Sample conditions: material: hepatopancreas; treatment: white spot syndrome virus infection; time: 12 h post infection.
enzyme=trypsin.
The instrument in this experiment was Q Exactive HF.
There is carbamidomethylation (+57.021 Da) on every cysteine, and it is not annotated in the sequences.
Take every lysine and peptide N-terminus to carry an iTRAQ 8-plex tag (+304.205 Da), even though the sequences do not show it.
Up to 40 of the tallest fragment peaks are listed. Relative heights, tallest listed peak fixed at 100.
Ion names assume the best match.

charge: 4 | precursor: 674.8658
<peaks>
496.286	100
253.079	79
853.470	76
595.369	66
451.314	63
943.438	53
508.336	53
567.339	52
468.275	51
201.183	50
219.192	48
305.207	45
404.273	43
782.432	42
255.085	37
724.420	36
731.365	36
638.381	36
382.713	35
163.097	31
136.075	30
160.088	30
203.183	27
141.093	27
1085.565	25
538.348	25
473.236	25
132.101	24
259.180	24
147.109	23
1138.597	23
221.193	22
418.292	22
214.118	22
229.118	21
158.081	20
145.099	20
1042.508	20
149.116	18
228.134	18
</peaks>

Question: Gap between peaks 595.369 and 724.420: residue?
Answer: They sit 129.051 apart, and that matches glutamate (E) (residue mass 129.043).

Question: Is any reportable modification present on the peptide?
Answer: None.

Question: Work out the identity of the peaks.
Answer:
y1 +K: 451.314
y2 +G: 508.336
y3 +S: 595.369
y4 +E: 724.420
y7 +FDV: 1085.565
b1 +Y: 468.275
b2 +V: 567.339
b3 +A: 638.381
b5 +SG: 782.432
b6 +A: 853.470
b9 +IDG: 1138.597
immonium Y: 136.075

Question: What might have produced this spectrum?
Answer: YVASGAIDGFINVFDVESGK
Match confidence: 99%

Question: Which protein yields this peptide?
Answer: Putative WD repeat-containing protein 61 (C7M84_010017, A0A423T607), residues 202 to 221 (not unique: other genes encoding it, 1).